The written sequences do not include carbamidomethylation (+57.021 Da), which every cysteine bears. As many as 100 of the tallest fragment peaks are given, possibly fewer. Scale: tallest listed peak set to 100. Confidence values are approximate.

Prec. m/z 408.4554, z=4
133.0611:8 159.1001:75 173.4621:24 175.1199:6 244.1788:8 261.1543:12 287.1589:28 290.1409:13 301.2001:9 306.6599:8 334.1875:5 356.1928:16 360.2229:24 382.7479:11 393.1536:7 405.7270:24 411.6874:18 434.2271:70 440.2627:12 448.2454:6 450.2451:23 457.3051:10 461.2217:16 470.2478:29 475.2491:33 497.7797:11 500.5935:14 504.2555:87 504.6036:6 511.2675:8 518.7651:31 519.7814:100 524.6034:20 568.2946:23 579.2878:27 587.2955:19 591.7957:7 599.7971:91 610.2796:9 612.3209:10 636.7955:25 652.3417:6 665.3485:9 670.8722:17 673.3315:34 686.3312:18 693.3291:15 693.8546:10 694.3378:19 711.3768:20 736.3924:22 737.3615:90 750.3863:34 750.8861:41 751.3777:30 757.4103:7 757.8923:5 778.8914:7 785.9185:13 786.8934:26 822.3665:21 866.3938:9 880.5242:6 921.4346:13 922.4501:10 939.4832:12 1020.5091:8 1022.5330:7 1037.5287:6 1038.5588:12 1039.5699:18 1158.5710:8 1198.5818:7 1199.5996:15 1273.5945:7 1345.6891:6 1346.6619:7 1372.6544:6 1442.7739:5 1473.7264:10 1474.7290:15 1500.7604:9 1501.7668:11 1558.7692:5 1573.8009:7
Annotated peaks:
mz,ion
133.0611,c1
159.1001,z1
175.1199,y1
261.1543,c2
287.1589,z2
306.6599,c5++
356.1928,c6++
360.2229,c3
405.7270,c7++
411.6874,z6++
434.2271,z3
450.2451,y3
461.2217,z7++
470.2478,c8++
475.2491,c4
500.5935,z12+++
519.7814,c9++
579.2878,z9++
599.7971,c10++
610.2796,y4
636.7955,z10++
673.3315,c11++
686.3312,z11++
693.3291,z5
694.3378,z5+H
711.3768,c6
737.3615,c12++
750.3863,z12++
750.8861,z12++ M+1
822.3665,z6
921.4346,z7
922.4501,z7+H
939.4832,c8
1020.5091,z8
1038.5588,c9
1158.5710,z9+H
1198.5818,c10
1273.5945,z10+H
1473.7264,c12
1474.7290,c12 M+1
1500.7604,z12+H
1501.7668,z12+H M+1
Proposed sequence: DKVDHVVEVCFQR
Confidence: near certain, 99%
Modified residues: only the fixed ones
Cleavages seen: 12 of 12
Protein: Cullin-4A (Cul4a, Q3TCH7)
Protein positions: 370-382
Observed mass: 1629.792 Da
Order not shown by the fragments: none

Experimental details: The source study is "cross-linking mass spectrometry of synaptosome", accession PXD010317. Sample organism: Mus musculus. Digestion protease: trypsin. Fragmentation by ETD; spectra measured on LTQ Orbitrap Elite.